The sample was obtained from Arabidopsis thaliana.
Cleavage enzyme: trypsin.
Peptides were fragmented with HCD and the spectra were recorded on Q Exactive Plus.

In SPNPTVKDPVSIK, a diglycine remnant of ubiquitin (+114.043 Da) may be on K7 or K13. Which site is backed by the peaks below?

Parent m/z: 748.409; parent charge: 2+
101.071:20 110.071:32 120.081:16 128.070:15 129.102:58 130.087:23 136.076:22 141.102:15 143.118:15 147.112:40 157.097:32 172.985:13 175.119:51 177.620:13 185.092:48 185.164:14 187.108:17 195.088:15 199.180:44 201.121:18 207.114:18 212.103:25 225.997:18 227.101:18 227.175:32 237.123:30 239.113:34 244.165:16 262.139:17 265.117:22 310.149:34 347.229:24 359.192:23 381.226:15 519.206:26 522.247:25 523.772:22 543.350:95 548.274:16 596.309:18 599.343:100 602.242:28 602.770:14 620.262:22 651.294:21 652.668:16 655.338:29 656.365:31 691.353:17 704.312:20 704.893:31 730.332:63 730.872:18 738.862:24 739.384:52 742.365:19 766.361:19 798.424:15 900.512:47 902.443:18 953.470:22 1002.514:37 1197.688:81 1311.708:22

A fit to y1 at 147.112, y3 at 347.229 and y5 at 543.350 is obtained with K7 and not with K13. Answer: K7 (SPNPTVK[GG]DPVSIK).

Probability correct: 99%
Ions assigned:
129.102	y1-H2O
130.087	y1-NH3
147.112	y1
157.097	a2
185.092	b2
347.229	y3
543.350	y5
596.309	b6
599.343	y10++
655.338	internal PTVK[GG]D
656.365	y11++
704.893	y12++
900.512	y7
953.470	b8
1197.688	y10
1311.708	y11